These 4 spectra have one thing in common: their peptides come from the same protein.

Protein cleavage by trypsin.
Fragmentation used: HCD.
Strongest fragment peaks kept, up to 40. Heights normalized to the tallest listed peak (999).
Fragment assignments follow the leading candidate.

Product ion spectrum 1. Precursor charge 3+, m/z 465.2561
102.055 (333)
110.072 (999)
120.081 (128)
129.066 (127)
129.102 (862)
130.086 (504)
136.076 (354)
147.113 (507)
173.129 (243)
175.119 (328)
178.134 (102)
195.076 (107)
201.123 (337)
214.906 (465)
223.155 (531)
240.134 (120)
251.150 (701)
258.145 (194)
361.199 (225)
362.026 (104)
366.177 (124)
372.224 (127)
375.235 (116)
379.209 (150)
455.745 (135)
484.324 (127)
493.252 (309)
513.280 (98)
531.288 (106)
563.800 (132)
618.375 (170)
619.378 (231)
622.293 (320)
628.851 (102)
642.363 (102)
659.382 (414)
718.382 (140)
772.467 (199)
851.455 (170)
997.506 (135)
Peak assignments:
* 147.113 = y1 +K
* 659.382 = y5
* 772.467 = y6 +I
* 628.851 = y10++
* 251.150 = b2 +HL
* 379.209 = b3 +Q
* 493.252 = b4 +N
* 622.293 = b5 +E
* 129.102 = y1-H2O
* 130.086 = y1-NH3
* 258.145 = y2-H2O
* 642.363 = y5-NH3
* 563.800 = y9-NH3++
* 361.199 = b3-H2O
* 223.155 = a2
* 513.280 = internal EINR
* 102.055 = Imm-E
* 110.072 = Imm-H
Peptide call: HLQNEINRLEK
Match confidence: 99%
Lower-ranked matches: none found

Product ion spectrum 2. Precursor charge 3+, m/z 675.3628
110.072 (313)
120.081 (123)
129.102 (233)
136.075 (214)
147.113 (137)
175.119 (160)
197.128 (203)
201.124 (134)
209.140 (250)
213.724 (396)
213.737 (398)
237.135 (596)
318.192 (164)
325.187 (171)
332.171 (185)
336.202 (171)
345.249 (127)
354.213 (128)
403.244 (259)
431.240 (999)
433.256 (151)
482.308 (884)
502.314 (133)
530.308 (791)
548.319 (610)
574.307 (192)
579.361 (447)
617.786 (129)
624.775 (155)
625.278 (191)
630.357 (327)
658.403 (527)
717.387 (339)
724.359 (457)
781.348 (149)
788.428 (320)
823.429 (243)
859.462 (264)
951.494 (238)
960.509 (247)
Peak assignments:
* 175.119 = y1 +R
* 630.357 = y6
* 717.387 = y7 +S
* 788.428 = y8 +A
* 859.462 = y9 +A
* 960.509 = y10 +T
* 197.128 = b2 +VP
* 724.359 = b8
* 823.429 = b9 +V
* 951.494 = b10 +Q
* 354.213 = y3-NH3
Peptide call: VPGNVDAAVQLTAASGTTPVR
Match confidence: 99%
Lower-ranked matches: none found

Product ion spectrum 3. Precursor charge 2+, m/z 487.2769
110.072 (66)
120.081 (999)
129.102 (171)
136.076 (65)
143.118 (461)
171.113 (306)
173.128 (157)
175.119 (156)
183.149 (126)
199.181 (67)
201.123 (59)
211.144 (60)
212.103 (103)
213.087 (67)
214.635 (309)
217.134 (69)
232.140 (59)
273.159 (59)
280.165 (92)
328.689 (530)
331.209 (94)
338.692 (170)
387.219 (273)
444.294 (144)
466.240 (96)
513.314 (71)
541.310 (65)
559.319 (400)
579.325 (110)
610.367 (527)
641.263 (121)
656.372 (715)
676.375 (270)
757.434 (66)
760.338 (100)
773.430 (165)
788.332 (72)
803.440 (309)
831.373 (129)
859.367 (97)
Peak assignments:
* 175.119 = y1 +R
* 232.140 = y2 +G
* 466.240 = y4 +FS
* 579.325 = y5 +L
* 676.375 = y6 +P
* 338.692 = y6++
* 773.430 = y7 +P
* 387.219 = y7++
* 201.123 = b2 +SI
* 280.165 = b3-H2O
* 173.128 = a2
* 120.081 = Imm-F
Peptide call: SIPPLFSGR
Match confidence: 99%
Lower-ranked matches: none found

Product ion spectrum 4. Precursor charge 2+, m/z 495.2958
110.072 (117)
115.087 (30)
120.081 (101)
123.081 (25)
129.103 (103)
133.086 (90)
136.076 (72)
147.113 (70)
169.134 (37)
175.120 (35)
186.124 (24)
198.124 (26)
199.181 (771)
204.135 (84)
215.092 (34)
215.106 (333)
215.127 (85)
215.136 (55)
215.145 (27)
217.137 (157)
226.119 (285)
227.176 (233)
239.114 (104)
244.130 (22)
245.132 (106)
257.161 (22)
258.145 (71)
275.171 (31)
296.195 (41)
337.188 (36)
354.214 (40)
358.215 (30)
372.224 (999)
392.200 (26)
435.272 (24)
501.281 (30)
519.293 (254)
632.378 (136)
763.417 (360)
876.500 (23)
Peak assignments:
* 147.113 = y1 +K
* 275.171 = y2 +Q
* 372.224 = y3 +P
* 519.293 = y4 +F
* 632.378 = y5 +L
* 763.417 = y6 +M
* 876.500 = y7 +I
* 227.176 = b2 +LI
* 358.215 = b3 +M
* 129.103 = y1-H2O
* 257.161 = y2-H2O
* 258.145 = y2-NH3
* 354.214 = y3-H2O
* 501.281 = y4-H2O
* 199.181 = a2
* 198.124 = internal PQ-CO
* 217.137 = internal IM-CO
* 226.119 = internal PQ
* 245.132 = internal IM
* 392.200 = internal MLF
* 120.081 = Imm-F
Peptide call: LIMLFPQK
Match confidence: 99%
Lower-ranked matches: none found

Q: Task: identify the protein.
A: Sacsin (SACS, Q9NZJ4, Homo sapiens).